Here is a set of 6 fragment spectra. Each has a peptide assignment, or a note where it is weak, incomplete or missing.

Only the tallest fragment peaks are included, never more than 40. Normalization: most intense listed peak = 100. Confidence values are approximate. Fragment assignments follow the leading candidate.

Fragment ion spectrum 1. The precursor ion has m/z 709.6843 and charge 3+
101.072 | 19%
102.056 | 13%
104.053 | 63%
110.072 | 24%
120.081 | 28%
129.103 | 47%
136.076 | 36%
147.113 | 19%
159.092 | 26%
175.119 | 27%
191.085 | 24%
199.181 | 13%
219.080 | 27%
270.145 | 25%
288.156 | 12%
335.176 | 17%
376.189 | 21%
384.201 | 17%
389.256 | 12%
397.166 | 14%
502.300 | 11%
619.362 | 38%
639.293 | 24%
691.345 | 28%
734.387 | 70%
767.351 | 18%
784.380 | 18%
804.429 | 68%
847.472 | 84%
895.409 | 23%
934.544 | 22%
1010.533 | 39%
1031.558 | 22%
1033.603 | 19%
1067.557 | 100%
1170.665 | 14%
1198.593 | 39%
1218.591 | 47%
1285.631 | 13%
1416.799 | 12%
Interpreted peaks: 147.113 = y1 +K, 335.176 = y3 +GM, 691.345 = y6 +NEL, 804.429 = y7 +L, 1031.558 = y9 +NI, 397.166 = b3 +MQH, 639.293 = b5 +LE, 767.351 = b6 +Q, 895.409 = b7 +Q, 129.103 = y1-H2O, 101.072 = imm. Q, 102.056 = imm. E, 104.053 = imm. M, 110.072 = imm. H
Best hit: MQHLEQQAENILNELGMK picked at isotope +1 [0.99]
Monoisotopic mass: 2125.0296 Da; Matched intensity: 33%; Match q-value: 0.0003; Measured neutral mass: 2126.031 Da (M+1 peak)

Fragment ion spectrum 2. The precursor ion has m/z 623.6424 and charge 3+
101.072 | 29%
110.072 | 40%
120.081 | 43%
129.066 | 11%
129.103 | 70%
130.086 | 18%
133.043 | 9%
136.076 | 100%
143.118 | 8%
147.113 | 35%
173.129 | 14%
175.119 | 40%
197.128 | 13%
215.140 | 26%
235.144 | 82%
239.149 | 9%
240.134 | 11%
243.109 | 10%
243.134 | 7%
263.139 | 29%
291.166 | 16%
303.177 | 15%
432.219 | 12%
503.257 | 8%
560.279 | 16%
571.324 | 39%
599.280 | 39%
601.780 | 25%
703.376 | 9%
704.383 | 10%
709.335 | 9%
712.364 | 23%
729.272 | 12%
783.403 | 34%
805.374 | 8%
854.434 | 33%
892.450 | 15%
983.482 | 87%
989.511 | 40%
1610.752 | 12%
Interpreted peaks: 175.119 = y1 +R, 303.177 = y2 +Q, 432.219 = y3 +E, 503.257 = y4 +A, 729.272 = y6 +SD(+23.96), 571.324 = b5, 239.149 = b2-H2O, 240.134 = b2-NH3, 101.072 = imm. Q
Best hit: KQISNLQQSISDAEQR and an aluminium ion in place of three protons (+23.958 Da), position not fixed by the fragments [0.40]
Measured neutral mass: 1867.905 Da

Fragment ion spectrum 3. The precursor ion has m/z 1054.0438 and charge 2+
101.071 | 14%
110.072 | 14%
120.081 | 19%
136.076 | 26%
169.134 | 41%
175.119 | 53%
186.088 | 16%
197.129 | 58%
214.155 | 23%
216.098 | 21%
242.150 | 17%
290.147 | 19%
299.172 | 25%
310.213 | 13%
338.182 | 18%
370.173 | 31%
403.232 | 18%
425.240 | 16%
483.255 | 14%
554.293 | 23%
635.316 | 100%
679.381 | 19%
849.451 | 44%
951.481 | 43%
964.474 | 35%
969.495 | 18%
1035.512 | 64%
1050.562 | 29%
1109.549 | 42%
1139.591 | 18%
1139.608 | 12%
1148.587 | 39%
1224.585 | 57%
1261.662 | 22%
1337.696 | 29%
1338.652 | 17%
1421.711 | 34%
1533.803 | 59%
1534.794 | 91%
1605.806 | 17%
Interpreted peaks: 175.119 = y1 +R, 338.182 = y2 +Y, 635.316 = y5 +PAE, 849.451 = y7 +TI, 964.474 = y8 +D, 1035.512 = y9 +A, 1148.587 = y10 +I, 1421.711 = y12 +C(+57.02)L, 1534.794 = y13 +L, 216.098 = b2 +TN, 370.173 = b4-H2O, 483.255 = b5-H2O, 554.293 = b6-H2O, 186.088 = internal NA, 136.076 = imm. Y
Best hit: TNATIALC(+57.02)LIADTIPAEYR picked at isotope +1 [0.90]
Monoisotopic mass: 2105.0827 Da; Matched intensity: 48%; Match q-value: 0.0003; Measured neutral mass: 2106.073 Da (M+1 peak)

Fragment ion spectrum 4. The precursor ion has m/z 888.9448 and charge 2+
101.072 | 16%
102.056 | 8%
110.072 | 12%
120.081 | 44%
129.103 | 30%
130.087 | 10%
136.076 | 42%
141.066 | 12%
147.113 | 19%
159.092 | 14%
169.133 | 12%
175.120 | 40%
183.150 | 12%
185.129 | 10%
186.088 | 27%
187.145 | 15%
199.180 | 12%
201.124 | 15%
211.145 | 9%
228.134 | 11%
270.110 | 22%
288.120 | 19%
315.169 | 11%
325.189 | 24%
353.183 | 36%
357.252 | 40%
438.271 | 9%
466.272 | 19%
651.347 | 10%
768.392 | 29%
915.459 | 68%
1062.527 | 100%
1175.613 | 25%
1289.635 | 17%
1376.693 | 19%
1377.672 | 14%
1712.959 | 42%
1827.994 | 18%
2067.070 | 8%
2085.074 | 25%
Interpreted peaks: 175.120 = y1 +R, 768.392 = y6, 915.459 = y7 +F, 1062.527 = y8 +F, 1175.613 = y9 +L, 1376.693 = y11 +SN, 288.120 = b3 +ADT, 270.110 = b3-H2O, 201.124 = internal LS, 228.134 = internal NL, 315.169 = internal LSN, 102.056 = imm. E, 120.081 = imm. F, 136.076 = imm. Y
Best hit: ADTLSNLFFSETYLR [0.99]
Monoisotopic mass: 1775.8730 Da; Matched intensity: 49%; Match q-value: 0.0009; Measured neutral mass: 1775.875 Da

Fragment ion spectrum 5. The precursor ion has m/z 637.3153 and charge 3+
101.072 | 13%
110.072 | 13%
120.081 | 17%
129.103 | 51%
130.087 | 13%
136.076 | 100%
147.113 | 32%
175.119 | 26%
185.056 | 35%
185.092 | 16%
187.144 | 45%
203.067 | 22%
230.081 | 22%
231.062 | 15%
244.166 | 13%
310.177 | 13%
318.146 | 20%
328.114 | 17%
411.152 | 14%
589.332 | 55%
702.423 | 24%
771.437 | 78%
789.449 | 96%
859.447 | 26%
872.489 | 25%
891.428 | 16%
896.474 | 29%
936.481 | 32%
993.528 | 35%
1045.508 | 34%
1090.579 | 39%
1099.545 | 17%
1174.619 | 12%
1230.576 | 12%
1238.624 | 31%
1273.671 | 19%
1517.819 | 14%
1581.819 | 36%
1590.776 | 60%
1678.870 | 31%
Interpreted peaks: 147.113 = y1 +K, 310.177 = y2 +Y, 891.428 = y7, 1238.624 = y10 +PHL, 1581.819 = y13 +SQK, 1678.870 = y14 +P, 231.062 = b2 +DD, 328.114 = b3 +P, 129.103 = y1-H2O, 130.087 = y1-NH3, 1517.819 = y13-CH4SO, 203.067 = a2, 101.072 = imm. Q, 110.072 = imm. H, 120.081 = imm. F, 136.076 = imm. Y
Best hit: DDPSQKPHLTSFM(+15.99)VYK picked at isotope +1 [0.60]
Measured neutral mass: 1908.924 Da (M+1 peak)

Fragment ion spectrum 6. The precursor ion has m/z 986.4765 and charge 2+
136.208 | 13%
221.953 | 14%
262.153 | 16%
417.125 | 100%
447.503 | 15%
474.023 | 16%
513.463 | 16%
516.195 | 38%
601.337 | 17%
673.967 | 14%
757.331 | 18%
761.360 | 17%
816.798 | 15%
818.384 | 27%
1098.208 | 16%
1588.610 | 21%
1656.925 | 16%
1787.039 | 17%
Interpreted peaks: 262.153 = y2 +SR, 601.337 = y5 +PIE, 761.360 = y6 +C(+57.02), 818.384 = y7 +G, 417.125 = b3 +C(+39.99)C(+57.02)I, 516.195 = b4 +V, 757.331 = b6 +QL
Best hit: C(+39.99)C(+57.02)IVQLVNAIGC(+57.02)PIESR [0.40]
Measured neutral mass: 1970.938 Da

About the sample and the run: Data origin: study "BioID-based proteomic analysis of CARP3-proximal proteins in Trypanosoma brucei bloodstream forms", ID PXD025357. Sample: Trypanosoma brucei. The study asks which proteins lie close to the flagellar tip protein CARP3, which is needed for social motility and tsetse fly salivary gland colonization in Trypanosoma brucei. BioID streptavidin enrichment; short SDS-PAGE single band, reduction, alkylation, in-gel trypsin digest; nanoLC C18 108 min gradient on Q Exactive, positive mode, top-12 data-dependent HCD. The protein sample was treated with trypsin for digestion. Acquired on Q Exactive. Processing: isotope clusters collapsed and converted to charge 1; other peaks left as measured.